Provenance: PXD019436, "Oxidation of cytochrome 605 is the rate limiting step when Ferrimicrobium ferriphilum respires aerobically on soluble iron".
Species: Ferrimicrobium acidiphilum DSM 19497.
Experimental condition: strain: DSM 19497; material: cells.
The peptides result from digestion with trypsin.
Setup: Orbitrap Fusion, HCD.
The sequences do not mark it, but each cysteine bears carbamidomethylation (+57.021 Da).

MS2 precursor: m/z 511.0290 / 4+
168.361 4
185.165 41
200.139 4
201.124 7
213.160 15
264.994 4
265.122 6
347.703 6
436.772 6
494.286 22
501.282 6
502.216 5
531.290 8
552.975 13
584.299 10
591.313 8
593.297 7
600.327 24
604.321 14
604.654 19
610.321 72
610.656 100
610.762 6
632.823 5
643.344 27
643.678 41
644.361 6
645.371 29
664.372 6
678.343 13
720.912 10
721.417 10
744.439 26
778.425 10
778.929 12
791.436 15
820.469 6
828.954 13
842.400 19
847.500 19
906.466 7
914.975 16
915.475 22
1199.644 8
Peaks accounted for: {"185.165": "a2", "201.124": "internal VT", "213.160": "b2", "436.772": "y7(2+)", "494.286": "y8(2+)", "552.975": "y14(3+)", "591.313": "y15(3+)", "600.327": "y10(2+)", "610.321": "y16(3+)", "610.656": "y16(3+) M+1", "643.344": "y17(3+)", "643.678": "y17(3+) M+1", "645.371": "y5", "664.372": "y11(2+)", "720.912": "y12(2+)", "721.417": "y12(2+) M+1", "744.439": "y6", "778.425": "y13(2+)", "778.929": "y13(2+) M+1", "828.954": "y14(2+)", "906.466": "y16-NH3(2+)", "914.975": "y16(2+)", "915.475": "y16(2+) M+1", "1199.644": "y10"}
Sequence: IVGDTDLKPDDKVTLHFK - 0.99
Modified residues: none
Formula: C92H149N23O29
Mass error: -1.1 ppm
Bonds covered: 12 of 17
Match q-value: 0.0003
Protein: Trehalose import ATP-binding protein SugC (sugC2, A0A0D8FRC8)
Position in protein: 343-360
Taxon: Ferrimicrobium acidiphilum
Measured neutral mass: 2040.087 Da